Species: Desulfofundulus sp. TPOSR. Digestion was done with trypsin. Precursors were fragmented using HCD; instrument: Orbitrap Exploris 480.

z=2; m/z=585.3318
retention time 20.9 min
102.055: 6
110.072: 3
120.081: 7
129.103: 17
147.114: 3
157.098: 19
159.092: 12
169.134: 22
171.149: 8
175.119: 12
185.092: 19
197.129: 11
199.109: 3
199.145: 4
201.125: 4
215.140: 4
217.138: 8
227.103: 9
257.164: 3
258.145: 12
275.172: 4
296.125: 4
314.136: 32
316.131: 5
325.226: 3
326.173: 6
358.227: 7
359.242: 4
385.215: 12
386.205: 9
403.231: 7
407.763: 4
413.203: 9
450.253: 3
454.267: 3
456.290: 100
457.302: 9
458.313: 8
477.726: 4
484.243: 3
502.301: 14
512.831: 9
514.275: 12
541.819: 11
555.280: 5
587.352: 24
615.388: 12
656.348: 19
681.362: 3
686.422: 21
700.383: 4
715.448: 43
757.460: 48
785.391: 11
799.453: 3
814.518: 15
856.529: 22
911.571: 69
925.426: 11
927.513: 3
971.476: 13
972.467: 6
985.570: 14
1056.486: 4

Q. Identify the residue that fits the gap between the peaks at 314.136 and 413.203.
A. The separation is 99.067, consistent with valine (V) at residue mass 99.068.

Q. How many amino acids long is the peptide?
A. The peptide has 11 residues.

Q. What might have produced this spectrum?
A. {"SPEVAALVQQK": "confident, 99%"}

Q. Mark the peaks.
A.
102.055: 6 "imm E"
110.072: 3 "?"
120.081: 7 "?"
129.103: 17 "y1-H2O"
147.114: 3 "y1"
157.098: 19 "a2"
159.092: 12 "?"
169.134: 22 "?"
171.149: 8 "?"
175.119: 12 "?"
185.092: 19 "b2"
197.129: 11 "?"
199.109: 3 "?"
199.145: 4 "?"
201.125: 4 "?"
215.140: 4 "?"
217.138: 8 "?"
227.103: 9 "?"
257.164: 3 "y2-H2O"
258.145: 12 "y2-NH3"
275.172: 4 "y2"
296.125: 4 "b3-H2O"
314.136: 32 "b3"
316.131: 5 "?"
325.226: 3 "?"
326.173: 6 "internal PEV"
358.227: 7 "?"
359.242: 4 "?"
385.215: 12 "?"
386.205: 9 "y3-NH3"
403.231: 7 "y3"
407.763: 4 "?"
413.203: 9 "b4"
450.253: 3 "?"
454.267: 3 "?"
456.290: 100 "?"
457.302: 9 "?"
458.313: 8 "?"
477.726: 4 "?"
484.243: 3 "b5"
502.301: 14 "y4"
512.831: 9 "?"
514.275: 12 "?"
541.819: 11 "y10++"
555.280: 5 "b6"
587.352: 24 "?"
615.388: 12 "y5"
656.348: 19 "?"
681.362: 3 "?"
686.422: 21 "y6"
700.383: 4 "?"
715.448: 43 "?"
757.460: 48 "y7"
785.391: 11 "?"
799.453: 3 "?"
814.518: 15 "?"
856.529: 22 "y8"
911.571: 69 "?"
925.426: 11 "?"
927.513: 3 "?"
971.476: 13 "?"
972.467: 6 "?"
985.570: 14 "y9"
1056.486: 4 "?"

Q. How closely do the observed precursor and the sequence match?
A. Against the calculated m/z of 585.3299, the error is +3.3 ppm.